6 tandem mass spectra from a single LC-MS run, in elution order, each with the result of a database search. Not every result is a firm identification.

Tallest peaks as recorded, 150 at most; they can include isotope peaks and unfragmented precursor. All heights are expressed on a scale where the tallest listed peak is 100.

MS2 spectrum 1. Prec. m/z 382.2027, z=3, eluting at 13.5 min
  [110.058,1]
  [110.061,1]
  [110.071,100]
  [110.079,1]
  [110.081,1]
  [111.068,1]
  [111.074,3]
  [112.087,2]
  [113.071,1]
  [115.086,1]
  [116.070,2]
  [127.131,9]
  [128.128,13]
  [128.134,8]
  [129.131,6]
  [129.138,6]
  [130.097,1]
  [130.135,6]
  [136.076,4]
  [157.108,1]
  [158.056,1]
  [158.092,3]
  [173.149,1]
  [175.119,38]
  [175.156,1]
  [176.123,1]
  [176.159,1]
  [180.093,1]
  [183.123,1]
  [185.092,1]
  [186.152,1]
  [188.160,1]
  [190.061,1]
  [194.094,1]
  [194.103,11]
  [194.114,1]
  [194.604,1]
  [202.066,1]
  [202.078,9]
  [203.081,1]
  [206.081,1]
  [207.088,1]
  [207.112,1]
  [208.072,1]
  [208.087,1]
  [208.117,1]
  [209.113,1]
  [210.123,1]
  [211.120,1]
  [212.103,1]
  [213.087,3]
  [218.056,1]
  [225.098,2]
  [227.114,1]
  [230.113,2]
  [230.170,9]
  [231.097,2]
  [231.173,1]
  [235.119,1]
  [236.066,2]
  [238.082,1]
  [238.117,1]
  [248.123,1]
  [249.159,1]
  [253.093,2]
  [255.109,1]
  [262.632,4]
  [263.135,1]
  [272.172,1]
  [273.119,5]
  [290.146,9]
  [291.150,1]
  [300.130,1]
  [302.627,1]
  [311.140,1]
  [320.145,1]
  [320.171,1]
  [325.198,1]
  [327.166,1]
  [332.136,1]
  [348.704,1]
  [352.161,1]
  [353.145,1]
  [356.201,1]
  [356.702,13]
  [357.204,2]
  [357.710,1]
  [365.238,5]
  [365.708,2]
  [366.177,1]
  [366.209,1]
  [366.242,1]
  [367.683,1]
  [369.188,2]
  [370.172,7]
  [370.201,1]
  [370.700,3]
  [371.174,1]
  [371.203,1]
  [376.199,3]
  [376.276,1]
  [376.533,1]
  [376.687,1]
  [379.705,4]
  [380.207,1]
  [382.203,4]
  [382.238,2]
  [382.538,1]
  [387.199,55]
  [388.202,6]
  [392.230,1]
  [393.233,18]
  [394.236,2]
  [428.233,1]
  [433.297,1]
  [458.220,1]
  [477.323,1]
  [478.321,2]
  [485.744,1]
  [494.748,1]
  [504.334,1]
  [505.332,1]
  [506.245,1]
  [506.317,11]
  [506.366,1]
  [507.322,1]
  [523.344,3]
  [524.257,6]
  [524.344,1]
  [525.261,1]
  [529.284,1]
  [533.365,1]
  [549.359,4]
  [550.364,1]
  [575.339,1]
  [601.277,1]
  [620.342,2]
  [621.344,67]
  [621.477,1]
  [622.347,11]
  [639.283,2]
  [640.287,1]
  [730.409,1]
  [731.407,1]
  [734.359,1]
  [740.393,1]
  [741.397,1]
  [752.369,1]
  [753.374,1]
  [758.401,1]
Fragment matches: 175.12 [y1 +R], 290.15 [y2 +D], 387.20 [y3 +P], 194.10 [y3²⁺], 524.26 [y4 +H], 262.63 [y4²⁺], 639.28 [y5 +D], 320.15 [y5²⁺], 752.37 [y6 +L], 376.69 [y6²⁺], 393.23 [b1 +[TMT6plex]-Y], 506.32 [b2 +L], 621.34 [b3 +D], 758.40 [b4 +H], 379.71 [b4²⁺], 428.23 [b5²⁺ +P], 485.74 [b6²⁺ +D], 157.11 [y1-H2O], 158.09 [y1-NH3], 273.12 [y2-NH3], 369.19 [y3-H2O], 370.17 [y3-NH3], 506.25 [y4-H2O], 311.14 [y5-H2O²⁺], 734.36 [y6-H2O], 367.68 [y6-H2O²⁺], 740.39 [b4-H2O], 370.70 [b4-H2O²⁺], 365.24 [a1], 478.32 [a2], 730.41 [a4], 376.20 [prec-H2O³⁺], 382.20 [prec³⁺], 185.09 [internal PD-CO], 213.09 [internal PD], 225.10 [internal DH-CO], 235.12 [internal HP], 253.09 [internal DH], 366.18 [internal LDH], 110.07 [immonium H], 112.09 [immonium R-NH3], 136.08 [immonium Y], 230.17 [cleaved tag], 127.13 [reporter ion], 128.13 [reporter ion], 128.13 [reporter ion], 129.13 [reporter ion], 129.14 [reporter ion], 130.14 [reporter ion], 176.12 [y1 13C], 194.60 [y3²⁺ 13C], 231.17 [cleaved tag 13C], 263.14 [y4²⁺ 13C], 291.15 [y2 13C], 371.17 [y3-NH3 13C], 371.20 [b4-H2O²⁺ 13C], 376.53 [prec-H2O³⁺ 13C], 380.21 [b4²⁺ 13C], 382.54 [prec³⁺ 13C], 388.20 [y3 13C], 394.24 [b1 13C], 507.32 [b2 13C], 525.26 [y4 13C], 622.35 [b3 13C], 640.29 [y5 13C], 731.41 [a4 13C], 741.40 [b4-H2O 13C], 753.37 [y6 13C]
Candidate peptides: {"[TMT6plex]-YLDHPDR": 0.99}
Bonds covered: 6 of 6
Observed mass: 1143.586 Da
Termini: one end was not made by the enzyme

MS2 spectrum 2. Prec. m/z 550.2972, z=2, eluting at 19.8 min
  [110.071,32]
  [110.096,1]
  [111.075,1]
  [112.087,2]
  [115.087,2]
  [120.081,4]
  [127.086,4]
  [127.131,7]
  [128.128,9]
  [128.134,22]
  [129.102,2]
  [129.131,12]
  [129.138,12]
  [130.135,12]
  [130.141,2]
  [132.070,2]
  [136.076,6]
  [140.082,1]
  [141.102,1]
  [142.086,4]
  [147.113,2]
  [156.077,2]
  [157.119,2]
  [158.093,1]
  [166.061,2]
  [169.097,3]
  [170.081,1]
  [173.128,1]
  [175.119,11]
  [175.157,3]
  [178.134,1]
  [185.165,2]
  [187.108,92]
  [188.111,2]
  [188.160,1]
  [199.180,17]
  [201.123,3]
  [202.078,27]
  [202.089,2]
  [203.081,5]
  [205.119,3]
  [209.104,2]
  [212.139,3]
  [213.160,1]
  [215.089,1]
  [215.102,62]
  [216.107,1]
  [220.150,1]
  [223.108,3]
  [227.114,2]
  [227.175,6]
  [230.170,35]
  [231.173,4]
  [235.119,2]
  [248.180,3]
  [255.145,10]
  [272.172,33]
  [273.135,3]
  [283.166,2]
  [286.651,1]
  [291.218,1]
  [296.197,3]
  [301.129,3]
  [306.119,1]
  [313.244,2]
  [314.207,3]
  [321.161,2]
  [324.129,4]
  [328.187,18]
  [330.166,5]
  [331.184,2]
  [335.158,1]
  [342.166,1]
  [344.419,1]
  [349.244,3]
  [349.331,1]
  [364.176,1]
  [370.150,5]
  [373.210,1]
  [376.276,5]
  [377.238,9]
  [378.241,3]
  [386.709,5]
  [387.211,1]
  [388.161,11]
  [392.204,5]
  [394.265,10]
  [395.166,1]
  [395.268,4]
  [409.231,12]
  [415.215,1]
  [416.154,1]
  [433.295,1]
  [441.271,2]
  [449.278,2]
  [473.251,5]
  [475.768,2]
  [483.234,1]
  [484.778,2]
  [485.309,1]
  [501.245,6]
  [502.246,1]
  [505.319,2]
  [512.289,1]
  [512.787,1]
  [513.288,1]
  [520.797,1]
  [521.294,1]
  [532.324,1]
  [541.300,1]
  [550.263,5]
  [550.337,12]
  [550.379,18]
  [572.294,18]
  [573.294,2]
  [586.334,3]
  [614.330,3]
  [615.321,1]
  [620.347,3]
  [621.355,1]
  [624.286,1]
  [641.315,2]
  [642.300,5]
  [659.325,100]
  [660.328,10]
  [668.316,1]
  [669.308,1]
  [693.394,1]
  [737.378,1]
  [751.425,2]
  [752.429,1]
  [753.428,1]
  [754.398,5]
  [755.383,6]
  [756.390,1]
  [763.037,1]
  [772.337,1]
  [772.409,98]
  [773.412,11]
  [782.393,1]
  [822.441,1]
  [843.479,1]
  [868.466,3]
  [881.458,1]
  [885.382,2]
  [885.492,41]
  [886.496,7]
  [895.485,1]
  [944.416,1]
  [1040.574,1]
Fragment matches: 175.12 [y1 +R], 272.17 [y2 +P], 409.23 [y3 +H], 572.29 [y4 +Y], 286.65 [y4²⁺], 659.33 [y5 +S], 330.17 [y5²⁺], 772.41 [y6 +L], 386.71 [y6²⁺], 885.49 [y7 +I], 215.10 [b2 +DV], 328.19 [b3 +I], 441.27 [b4 +L], 158.09 [y1-NH3], 255.15 [y2-NH3], 392.20 [y3-NH3], 641.32 [y5-H2O], 642.30 [y5-NH3], 321.16 [y5-H2O²⁺], 754.40 [y6-H2O], 755.38 [y6-NH3], 868.47 [y7-NH3], 187.11 [a2], 173.13 [internal LS-CO], 185.17 [internal VI-CO], 199.18 [internal IL-CO], 201.12 [internal LS], 213.16 [internal VI], 227.18 [internal IL], 235.12 [internal HP], 273.14 [internal YH-CO], 296.20 [internal ILS-H2O], 301.13 [internal YH], 314.21 [internal ILS], 370.15 [internal SYH-H2O], 388.16 [internal SYH], 501.25 [internal LSYH], 110.07 [immonium H], 112.09 [immonium R-NH3], 136.08 [immonium Y], 127.13 [reporter ion], 128.13 [reporter ion], 128.13 [reporter ion], 129.13 [reporter ion], 129.14 [reporter ion], 130.14 [reporter ion], 130.14 [reporter ion], 111.08 [immonium H 13C], 188.11 [a2 13C], 216.11 [b2 13C], 387.21 [y6²⁺ 13C], 502.25 [internal LSYH 13C], 573.29 [y4 13C], 660.33 [y5 13C], 756.39 [y6-NH3 13C], 773.41 [y6 13C], 886.50 [y7 13C]
Candidate peptides: {"DVILSYHPR": 0.99}
Bonds covered: 7 of 8
Observed mass: 1098.580 Da

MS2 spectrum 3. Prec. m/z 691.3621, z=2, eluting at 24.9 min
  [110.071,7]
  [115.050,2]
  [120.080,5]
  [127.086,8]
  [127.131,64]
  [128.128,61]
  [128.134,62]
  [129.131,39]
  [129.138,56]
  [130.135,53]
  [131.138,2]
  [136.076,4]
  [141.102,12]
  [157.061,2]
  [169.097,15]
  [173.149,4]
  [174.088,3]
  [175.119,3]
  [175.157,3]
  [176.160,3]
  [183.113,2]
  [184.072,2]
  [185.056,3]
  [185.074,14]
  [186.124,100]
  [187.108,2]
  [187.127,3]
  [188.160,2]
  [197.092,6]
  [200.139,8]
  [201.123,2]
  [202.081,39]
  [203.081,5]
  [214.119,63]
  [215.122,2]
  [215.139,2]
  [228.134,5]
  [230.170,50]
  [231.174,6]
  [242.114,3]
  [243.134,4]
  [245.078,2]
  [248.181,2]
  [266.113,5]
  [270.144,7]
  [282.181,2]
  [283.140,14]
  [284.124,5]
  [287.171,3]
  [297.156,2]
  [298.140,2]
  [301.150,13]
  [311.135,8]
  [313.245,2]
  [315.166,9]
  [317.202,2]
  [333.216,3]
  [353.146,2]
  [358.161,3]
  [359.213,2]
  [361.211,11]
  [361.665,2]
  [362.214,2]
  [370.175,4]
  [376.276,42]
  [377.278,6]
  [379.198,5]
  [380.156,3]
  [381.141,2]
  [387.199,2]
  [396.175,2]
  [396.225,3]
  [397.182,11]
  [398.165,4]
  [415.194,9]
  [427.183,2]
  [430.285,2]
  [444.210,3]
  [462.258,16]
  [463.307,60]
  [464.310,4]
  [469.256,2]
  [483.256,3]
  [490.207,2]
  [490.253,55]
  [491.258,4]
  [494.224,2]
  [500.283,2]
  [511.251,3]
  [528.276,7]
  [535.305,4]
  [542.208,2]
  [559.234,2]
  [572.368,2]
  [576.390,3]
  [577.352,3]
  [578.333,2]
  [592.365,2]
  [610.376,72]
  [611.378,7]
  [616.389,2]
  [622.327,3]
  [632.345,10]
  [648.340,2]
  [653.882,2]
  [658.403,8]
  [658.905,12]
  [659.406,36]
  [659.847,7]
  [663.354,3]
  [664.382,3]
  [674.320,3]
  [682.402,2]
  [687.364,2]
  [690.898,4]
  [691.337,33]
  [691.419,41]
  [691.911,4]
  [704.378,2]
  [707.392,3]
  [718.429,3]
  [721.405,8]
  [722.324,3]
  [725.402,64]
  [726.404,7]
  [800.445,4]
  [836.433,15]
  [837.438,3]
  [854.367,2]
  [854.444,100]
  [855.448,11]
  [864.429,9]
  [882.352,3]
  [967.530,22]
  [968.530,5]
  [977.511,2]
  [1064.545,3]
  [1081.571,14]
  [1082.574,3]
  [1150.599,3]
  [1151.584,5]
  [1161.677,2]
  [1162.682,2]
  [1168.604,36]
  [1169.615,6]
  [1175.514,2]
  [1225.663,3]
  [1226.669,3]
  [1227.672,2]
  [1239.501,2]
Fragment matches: 376.28 [y1 +K[TMT6plex]], 463.31 [y2 +S], 610.38 [y3 +F], 725.40 [y4 +D], 854.44 [y5 +E], 967.53 [y6 +I], 1081.57 [y7 +N], 1168.60 [y8 +S], 214.12 [b2 +NV], 301.15 [b3 +S], 415.19 [b4 +N], 528.28 [b5 +I], 592.37 [y3-H2O], 707.39 [y4-H2O], 836.43 [y5-H2O], 1064.55 [y7-NH3], 1150.60 [y8-H2O], 1151.58 [y8-NH3], 197.09 [b2-NH3], 283.14 [b3-H2O], 284.12 [b3-NH3], 397.18 [b4-H2O], 398.17 [b4-NH3], 511.25 [b5-NH3], 186.12 [a2], 387.20 [a4], 500.28 [a5], 169.10 [internal VS-H2O], 174.09 [internal SN-CO], 184.07 [internal SN-H2O], 187.11 [internal VS], 200.14 [internal NI-CO], 202.08 [internal SN], 215.14 [internal IE-CO], 228.13 [internal NI], 243.13 [internal IE], 245.08 [internal ED], 297.16 [internal SNI-H2O], 315.17 [internal SNI], 358.16 [internal IED], 444.21 [internal SNIE], 120.08 [immonium F], 230.17 [cleaved tag], 127.13 [reporter ion], 128.13 [reporter ion], 128.13 [reporter ion], 129.13 [reporter ion], 129.14 [reporter ion], 130.14 [reporter ion], 131.14 [reporter ion], 187.13 [a2 13C], 215.12 [b2 13C], 231.17 [cleaved tag 13C], 377.28 [y1 13C], 464.31 [y2 13C], 611.38 [y3 13C], 726.40 [y4 13C], 837.44 [y5-H2O 13C], 855.45 [y5 13C], 968.53 [y6 13C], 1082.57 [y7 13C], 1169.62 [y8 13C]
Candidate peptides: {"NVSNIEDFSK[TMT6plex]": 0.99}
Bonds covered: 8 of 9
Observed mass: 1380.710 Da

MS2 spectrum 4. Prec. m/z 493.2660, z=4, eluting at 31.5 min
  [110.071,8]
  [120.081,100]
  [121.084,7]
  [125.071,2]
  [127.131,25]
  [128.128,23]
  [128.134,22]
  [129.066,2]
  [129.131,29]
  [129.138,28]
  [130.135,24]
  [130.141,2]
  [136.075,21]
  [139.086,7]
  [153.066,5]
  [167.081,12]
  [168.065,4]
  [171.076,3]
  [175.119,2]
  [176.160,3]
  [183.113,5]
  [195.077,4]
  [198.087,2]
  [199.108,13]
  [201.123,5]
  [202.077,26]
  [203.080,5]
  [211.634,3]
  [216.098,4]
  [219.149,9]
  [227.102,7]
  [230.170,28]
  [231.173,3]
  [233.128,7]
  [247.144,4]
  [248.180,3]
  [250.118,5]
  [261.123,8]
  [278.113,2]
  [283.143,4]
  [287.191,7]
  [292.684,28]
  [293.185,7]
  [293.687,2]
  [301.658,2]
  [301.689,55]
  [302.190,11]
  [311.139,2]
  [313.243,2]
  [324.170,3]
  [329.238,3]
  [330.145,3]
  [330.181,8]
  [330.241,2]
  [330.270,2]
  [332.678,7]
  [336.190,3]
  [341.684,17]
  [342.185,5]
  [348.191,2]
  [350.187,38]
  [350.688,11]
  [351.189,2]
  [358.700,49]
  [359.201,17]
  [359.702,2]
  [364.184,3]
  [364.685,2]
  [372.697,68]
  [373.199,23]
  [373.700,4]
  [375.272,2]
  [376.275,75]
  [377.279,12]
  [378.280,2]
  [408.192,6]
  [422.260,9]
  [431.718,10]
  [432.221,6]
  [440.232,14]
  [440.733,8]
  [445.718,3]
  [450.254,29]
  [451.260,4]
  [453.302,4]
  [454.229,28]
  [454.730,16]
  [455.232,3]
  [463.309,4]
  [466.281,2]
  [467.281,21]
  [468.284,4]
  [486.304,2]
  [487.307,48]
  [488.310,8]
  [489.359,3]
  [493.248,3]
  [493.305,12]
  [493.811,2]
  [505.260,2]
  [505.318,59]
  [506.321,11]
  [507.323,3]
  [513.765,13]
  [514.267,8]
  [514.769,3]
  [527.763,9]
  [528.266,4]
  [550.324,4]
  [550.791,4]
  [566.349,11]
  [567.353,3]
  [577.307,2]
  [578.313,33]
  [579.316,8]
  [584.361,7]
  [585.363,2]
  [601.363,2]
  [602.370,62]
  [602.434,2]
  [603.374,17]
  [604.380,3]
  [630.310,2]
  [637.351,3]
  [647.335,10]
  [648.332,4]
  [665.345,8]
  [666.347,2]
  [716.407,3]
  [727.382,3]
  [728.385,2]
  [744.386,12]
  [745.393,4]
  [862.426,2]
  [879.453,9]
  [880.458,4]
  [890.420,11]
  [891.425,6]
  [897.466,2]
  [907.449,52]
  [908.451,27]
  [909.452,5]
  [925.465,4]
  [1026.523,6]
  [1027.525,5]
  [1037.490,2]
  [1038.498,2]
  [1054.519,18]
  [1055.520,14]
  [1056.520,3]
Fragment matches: none made
Candidate peptides: no peptide assigned
Observed mass: 1969.035 Da

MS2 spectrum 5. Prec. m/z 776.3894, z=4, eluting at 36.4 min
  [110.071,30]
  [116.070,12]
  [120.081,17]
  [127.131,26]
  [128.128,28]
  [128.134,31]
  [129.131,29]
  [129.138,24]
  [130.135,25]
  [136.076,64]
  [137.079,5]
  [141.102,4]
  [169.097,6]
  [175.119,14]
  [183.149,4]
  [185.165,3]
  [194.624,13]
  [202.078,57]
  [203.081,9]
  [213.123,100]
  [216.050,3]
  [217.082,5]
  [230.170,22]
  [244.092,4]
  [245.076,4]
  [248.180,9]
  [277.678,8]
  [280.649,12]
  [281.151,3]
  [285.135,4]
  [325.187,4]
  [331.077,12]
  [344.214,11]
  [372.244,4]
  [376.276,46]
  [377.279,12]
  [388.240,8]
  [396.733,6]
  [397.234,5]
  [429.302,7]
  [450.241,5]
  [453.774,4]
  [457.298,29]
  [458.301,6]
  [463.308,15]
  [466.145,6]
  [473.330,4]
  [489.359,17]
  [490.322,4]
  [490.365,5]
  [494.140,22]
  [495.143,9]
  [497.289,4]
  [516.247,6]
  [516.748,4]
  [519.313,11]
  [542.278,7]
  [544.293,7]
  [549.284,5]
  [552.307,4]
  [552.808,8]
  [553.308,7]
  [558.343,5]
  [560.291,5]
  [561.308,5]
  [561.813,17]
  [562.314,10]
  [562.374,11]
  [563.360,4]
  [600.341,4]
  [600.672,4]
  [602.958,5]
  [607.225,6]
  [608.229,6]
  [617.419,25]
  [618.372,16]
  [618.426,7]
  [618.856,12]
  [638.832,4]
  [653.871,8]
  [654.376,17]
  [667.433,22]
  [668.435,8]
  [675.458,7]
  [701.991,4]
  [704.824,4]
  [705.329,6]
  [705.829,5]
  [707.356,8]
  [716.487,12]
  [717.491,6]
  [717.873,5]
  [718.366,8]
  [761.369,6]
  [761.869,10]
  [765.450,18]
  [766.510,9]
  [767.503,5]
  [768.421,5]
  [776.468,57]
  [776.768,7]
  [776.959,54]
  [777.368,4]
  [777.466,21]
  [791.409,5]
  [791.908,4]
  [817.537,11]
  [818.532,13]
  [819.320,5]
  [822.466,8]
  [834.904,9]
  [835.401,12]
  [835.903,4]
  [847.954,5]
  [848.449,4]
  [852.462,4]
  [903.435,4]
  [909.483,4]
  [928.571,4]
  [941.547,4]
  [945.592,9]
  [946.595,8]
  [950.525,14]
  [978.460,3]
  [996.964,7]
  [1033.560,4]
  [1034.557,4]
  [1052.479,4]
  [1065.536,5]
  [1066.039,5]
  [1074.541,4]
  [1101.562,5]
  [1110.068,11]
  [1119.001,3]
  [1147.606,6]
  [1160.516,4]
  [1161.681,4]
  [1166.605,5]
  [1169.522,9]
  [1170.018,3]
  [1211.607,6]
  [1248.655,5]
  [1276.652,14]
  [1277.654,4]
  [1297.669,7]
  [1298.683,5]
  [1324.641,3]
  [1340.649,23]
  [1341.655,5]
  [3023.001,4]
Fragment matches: 175.12 [y1 +R], 388.24 [y3 +GR], 194.62 [y3²⁺], 560.29 [y5 +GD], 280.65 [y5²⁺], 516.25 [y9²⁺], 704.82 [y12²⁺ +YVD], 761.37 [y13²⁺ +L], 834.90 [y14²⁺ +F], 903.44 [y15²⁺ +H], 344.21 [b1 +[TMT6plex]-N], 457.30 [b2 +I], 667.43 [b4 +PL], 766.51 [b5 +V], 1297.67 [b10], 717.87 [b11²⁺ +H], 791.41 [b12²⁺ +F], 847.95 [b13²⁺ +L], 542.28 [y5-H2O], 1052.48 [y18-NH3²⁺], 1160.52 [y20-NH3²⁺], 429.30 [a2], 110.07 [immonium H], 120.08 [immonium F], 136.08 [immonium Y], 230.17 [cleaved tag], 127.13 [reporter ion], 128.13 [reporter ion], 128.13 [reporter ion], 129.13 [reporter ion], 129.14 [reporter ion], 130.14 [reporter ion], 137.08 [immonium Y 13C], 281.15 [y5²⁺ 13C], 458.30 [b2 13C], 516.75 [y9²⁺ 13C], 668.44 [b4 13C], 761.87 [y13²⁺ 13C], 791.91 [b12²⁺ 13C], 835.40 [y14²⁺ 13C], 835.90 [y14²⁺ 13C2], 848.45 [b13²⁺ 13C], 1298.68 [b10 13C]
Candidate peptides: {"[TMT6plex]-NIPLVTDEGEHFLYVDEVQDGDGRR": 0.99}
Bonds covered: 12 of 24
Observed mass: 3101.528 Da
Termini: one end was not made by the enzyme

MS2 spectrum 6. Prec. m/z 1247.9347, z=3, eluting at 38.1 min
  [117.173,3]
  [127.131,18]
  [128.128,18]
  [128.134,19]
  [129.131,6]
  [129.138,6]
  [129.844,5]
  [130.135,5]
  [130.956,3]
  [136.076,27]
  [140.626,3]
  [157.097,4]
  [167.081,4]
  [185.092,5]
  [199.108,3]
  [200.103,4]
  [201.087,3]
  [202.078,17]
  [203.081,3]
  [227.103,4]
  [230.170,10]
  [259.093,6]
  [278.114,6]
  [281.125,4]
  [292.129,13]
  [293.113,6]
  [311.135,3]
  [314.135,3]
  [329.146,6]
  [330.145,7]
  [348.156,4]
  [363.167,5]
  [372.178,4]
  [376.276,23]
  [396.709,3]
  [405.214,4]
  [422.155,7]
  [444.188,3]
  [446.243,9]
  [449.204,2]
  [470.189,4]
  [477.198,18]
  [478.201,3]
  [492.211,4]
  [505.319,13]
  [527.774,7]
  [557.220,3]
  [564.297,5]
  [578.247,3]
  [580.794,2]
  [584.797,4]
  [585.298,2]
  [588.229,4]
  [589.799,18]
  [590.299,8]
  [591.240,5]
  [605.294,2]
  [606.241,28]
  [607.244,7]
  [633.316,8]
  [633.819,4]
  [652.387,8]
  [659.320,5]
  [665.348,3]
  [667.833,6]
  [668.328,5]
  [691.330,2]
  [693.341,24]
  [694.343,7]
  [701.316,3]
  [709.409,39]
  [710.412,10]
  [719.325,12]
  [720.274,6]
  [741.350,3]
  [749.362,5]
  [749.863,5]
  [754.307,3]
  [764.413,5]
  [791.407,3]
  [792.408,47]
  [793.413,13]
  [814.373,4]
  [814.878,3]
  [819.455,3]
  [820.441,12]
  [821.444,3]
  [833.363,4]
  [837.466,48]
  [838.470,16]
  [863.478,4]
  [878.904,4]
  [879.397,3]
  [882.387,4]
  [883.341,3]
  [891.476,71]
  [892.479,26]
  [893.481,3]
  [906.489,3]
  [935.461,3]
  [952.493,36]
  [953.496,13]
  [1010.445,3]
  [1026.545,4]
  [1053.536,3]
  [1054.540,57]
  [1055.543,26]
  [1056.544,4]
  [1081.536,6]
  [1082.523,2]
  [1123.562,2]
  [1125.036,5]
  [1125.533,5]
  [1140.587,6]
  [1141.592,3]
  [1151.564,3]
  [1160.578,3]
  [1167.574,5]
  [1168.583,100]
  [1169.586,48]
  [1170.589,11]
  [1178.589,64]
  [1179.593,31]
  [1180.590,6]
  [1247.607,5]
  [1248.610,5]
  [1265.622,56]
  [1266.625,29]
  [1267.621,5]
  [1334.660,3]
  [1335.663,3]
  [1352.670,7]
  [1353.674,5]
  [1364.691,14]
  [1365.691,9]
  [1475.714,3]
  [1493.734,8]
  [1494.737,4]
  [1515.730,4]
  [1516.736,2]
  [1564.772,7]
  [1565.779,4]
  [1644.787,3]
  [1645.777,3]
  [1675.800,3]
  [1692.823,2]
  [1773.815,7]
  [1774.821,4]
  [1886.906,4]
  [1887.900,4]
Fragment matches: 376.28 [y1 +K[TMT6plex]], 505.32 [y2 +E], 652.39 [y3 +F], 709.41 [y4 +G], 837.47 [y5 +Q], 952.49 [y6 +N[Deamidated]], 1081.54 [y7 +E], 1178.59 [y8 +P], 589.80 [y8²⁺], 633.32 [y9²⁺ +S], 1364.69 [y10 +V], 1493.73 [y11 +E], 1564.77 [y12 +A], 1692.82 [y13 +Q], 564.30 [b3 +[TMT6plex]-GNY], 693.34 [b4 +E], 792.41 [b5 +V], 891.48 [b6 +V], 1054.54 [b7 +Y], 1168.58 [b8 +N], 1352.67 [b10 +PS], 1515.73 [b11 +Y], 1644.79 [b12 +E], 1773.82 [b13 +E], 1886.91 [b14 +L], 819.46 [y5-H2O], 820.44 [y5-NH3], 935.46 [y6-NH3], 1160.58 [y8-H2O], 580.79 [y8-H2O²⁺], 1675.80 [y13-NH3], 1151.56 [b8-NH3], 1334.66 [b10-H2O], 665.35 [a4], 764.41 [a5], 863.48 [a6], 1026.55 [a7], 1140.59 [a8], 157.10 [internal PS-CO], 167.08 [internal PS-H2O], 185.09 [internal PS], 199.11 [internal PE-CO], 200.10 [internal QA], 201.09 [internal AE], 227.10 [internal PE], 259.09 [internal EE], 278.11 [internal NY], 292.13 [internal YQ], 293.11 [internal YE], 311.14 [internal QAE-H2O], 314.14 [internal SPE], 329.15 [internal QAE], 330.15 [internal PSY-H2O], 348.16 [internal PSY], 363.17 [internal YQA], 372.18 [internal EEL], 405.21 [internal LYQ], 422.16 [internal YEE], 470.19 [internal PEN[Deamidated]Q], 477.20 [internal PSYE], 492.21 [internal YQAE], 606.24 [internal PSYEE], 719.33 [internal PSYEEL], 136.08 [immonium Y], 230.17 [cleaved tag], 127.13 [reporter ion], 128.13 [reporter ion], 128.13 [reporter ion], 129.13 [reporter ion], 129.14 [reporter ion], 130.14 [reporter ion], 478.20 [internal PSYE 13C], 590.30 [y8²⁺ 13C], 607.24 [internal PSYEE 13C], 633.82 [y9²⁺ 13C], 694.34 [b4 13C], 710.41 [y4 13C], 793.41 [b5 13C], 821.44 [y5-NH3 13C], 838.47 [y5 13C], 892.48 [b6 13C], 893.48 [b6 13C2], 953.50 [y6 13C], 1055.54 [b7 13C], 1056.54 [b7 13C2], 1141.59 [a8 13C], 1169.59 [b8 13C], 1170.59 [b8 13C2], 1179.59 [y8 13C], 1180.59 [y8 13C2], 1335.66 [b10-H2O 13C], 1353.67 [b10 13C], 1365.69 [y10 13C], 1494.74 [y11 13C], 1516.74 [b11 13C], 1565.78 [y12 13C], 1645.78 [b12 13C], 1774.82 [b13 13C], 1887.90 [b14 13C]
Candidate peptides: {"[TMT6plex]-GNYEVVYNPSYEELYQAEVSPEN[Deamidated]QGFEK[TMT6plex]": 0.99}
Bonds covered: 24 of 27
Observed mass: 3740.782 Da

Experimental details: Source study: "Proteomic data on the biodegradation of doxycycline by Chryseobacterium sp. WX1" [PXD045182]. The sample derives from Chryseobacterium sp. P567. Recorded for this sample: strain: WX1; material: cells; time: 24 h; medium: doxycycline degradation medium. Proteins were proteolysed with trypsin. Setup: Orbitrap Exploris 480, HCD.